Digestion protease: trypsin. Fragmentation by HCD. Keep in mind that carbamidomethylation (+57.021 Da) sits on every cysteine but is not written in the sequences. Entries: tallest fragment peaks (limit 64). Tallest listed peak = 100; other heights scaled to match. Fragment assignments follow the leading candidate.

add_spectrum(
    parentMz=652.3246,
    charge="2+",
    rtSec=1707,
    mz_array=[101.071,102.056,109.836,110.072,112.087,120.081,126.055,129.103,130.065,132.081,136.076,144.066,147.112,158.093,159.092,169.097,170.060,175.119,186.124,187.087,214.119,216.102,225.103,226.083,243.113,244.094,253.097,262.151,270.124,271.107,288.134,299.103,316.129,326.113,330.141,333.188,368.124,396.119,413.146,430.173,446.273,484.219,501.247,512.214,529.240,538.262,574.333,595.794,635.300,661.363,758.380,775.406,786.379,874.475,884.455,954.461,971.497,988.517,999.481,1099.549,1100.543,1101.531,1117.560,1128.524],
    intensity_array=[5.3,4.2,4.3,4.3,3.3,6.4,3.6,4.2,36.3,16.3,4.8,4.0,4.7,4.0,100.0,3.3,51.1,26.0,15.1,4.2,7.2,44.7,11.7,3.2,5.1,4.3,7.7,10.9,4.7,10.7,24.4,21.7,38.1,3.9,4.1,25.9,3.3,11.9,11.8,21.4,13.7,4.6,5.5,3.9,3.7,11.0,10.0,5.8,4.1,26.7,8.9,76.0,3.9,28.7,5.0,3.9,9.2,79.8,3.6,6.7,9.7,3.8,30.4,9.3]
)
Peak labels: [(175.119, "y1"), (262.151, "y2"), (333.188, "y3"), (446.273, "y4"), (574.333, "y5"), (661.363, "y6"), (775.406, "y7"), (874.475, "y8"), (988.517, "y9"), (1117.560, "y10"), (316.129, "b2"), (430.173, "b3"), (529.240, "b4"), (158.093, "y1-NH3"), (758.380, "y7-NH3"), (971.497, "y9-NH3"), (1099.549, "y10-H2O"), (1100.543, "y10-NH3"), (413.146, "b3-NH3"), (512.214, "b4-NH3"), (288.134, "a2"), (501.247, "a4"), (186.124, "internal-NV-CO"), (214.119, "internal-NV"), (226.083, "internal-EN-H2O"), (244.094, "internal-EN"), (330.141, "internal-NSQ"), (101.071, "imm Q"), (102.056, "imm E"), (112.087, "imm R-NH3"), (159.092, "imm W")]
First choice: WENVNSQIASR
Estimated confidence: 0.99
Mods: none
Elemental formula: C55H86N18O19
Precursor error: +2.3 ppm
Matched intensity: 65%
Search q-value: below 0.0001
Order not shown by the fragments: none